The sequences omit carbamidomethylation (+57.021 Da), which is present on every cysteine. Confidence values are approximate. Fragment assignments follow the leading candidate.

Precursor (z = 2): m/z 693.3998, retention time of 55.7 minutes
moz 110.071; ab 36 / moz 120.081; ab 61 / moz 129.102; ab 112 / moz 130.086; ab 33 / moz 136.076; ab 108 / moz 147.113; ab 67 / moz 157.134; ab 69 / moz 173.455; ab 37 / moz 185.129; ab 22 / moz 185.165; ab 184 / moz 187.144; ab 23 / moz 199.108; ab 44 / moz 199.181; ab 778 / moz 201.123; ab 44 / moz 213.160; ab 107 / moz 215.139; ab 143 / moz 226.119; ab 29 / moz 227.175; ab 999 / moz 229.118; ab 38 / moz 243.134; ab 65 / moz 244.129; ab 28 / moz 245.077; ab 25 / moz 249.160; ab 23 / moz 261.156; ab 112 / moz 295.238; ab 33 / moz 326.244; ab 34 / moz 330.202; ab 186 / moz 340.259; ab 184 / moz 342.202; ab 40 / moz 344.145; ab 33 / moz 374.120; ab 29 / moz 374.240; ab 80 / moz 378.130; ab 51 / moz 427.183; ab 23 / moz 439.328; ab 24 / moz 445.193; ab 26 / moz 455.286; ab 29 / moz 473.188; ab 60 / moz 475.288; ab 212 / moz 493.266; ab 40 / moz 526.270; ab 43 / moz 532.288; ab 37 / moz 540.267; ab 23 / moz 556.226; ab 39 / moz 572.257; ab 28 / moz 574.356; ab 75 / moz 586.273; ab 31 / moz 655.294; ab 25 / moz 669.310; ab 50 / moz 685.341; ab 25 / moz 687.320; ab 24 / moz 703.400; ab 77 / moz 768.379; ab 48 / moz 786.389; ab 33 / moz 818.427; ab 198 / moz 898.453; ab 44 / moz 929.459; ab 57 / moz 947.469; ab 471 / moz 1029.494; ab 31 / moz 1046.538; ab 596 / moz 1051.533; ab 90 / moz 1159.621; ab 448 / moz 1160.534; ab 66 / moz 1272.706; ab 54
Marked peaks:
y1-H2O: 129.102
y1-NH3: 130.086
y1: 147.113
int(IV-CO): 185.165
int(TL-CO): 187.144
a2: 199.181
int(VT): 201.123
int(IV): 213.160
int(TL): 215.139
b2: 227.175
int(VE): 229.118
y2-NH3: 244.129
int(ED): 245.077
y2: 261.156
int(LIV): 326.244
b3: 340.259
int(IVE): 342.202
int(VED): 344.145
int(EDE): 374.120
y3: 374.240
b4: 439.328
int(DEVT): 445.193
int(LIVE): 455.286
int(VEDE): 473.188
y4: 475.288
y5: 574.356
y6: 703.400
y7: 818.427
y8-H2O: 929.459
y8: 947.469
y9: 1046.538
y10: 1159.621
y11: 1272.706
Proposed sequence: ILIVEDEVTLNK (prob. 99%)
Chemical formula: C62H108N14O21
Share of listed intensity explained: 79%
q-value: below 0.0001

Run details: Species listed for the study: Sulfurospirillum multivorans and Sulfurospirillum cavolei NBRC 109482. Proteins were digested with trypsin. The instrument was Orbitrap Fusion, and the fragmentation method was HCD.